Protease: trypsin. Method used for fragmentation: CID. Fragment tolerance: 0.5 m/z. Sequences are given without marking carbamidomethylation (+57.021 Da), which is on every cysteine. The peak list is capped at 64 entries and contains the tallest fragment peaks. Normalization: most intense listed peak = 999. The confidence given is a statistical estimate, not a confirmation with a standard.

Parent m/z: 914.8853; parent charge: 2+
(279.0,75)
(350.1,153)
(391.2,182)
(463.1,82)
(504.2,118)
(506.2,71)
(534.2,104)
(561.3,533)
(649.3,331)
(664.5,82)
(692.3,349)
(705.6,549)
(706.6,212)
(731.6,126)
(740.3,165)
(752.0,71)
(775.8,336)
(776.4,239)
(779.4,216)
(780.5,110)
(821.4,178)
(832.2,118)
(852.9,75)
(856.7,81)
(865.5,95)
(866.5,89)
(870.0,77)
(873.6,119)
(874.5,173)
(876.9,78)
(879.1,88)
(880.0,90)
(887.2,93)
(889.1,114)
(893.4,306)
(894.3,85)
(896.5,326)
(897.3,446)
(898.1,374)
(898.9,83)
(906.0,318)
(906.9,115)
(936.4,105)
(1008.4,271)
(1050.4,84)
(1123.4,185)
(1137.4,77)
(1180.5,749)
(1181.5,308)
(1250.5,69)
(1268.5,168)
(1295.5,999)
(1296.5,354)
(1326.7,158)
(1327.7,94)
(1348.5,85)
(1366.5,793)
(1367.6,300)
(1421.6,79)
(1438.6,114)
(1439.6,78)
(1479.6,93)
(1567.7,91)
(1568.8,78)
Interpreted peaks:
y12	1295.5
y13	1366.5
y11	1180.5
y5	561.3
y12 isotope	1296.5
y6	692.3
y15++	775.8
b6	649.3
p-H2O++	906.0
y11 isotope	1181.5
y8	893.4
y13 isotope	1367.6
y9	1008.4
y7	779.4
y10	1123.4
y3	391.2
b8	821.4
b12	1268.5
y14++	740.3
b3	350.1
y4	504.2
b14	1438.6
y7 isotope	780.5
b9	936.4
b5	534.2
y14	1479.6
b15	1567.7
y13-H2O	1348.5
y8 isotope	894.3
b10	1050.4
b4	463.1
b14-NH3	1421.6
b14 isotope	1439.6
b15 isotope	1568.8
b11	1137.4
b2	279.0
a5	506.2
b12-H2O	1250.5
Suggested sequence: YDALADGDDNSMGLESR (confidence 99%)
Modifications: none; Elemental formula: C73H113N21O32S; Calculated monoisotopic mass: 1827.7581 Da; Mass error: -1.1 ppm; Explained intensity: 68%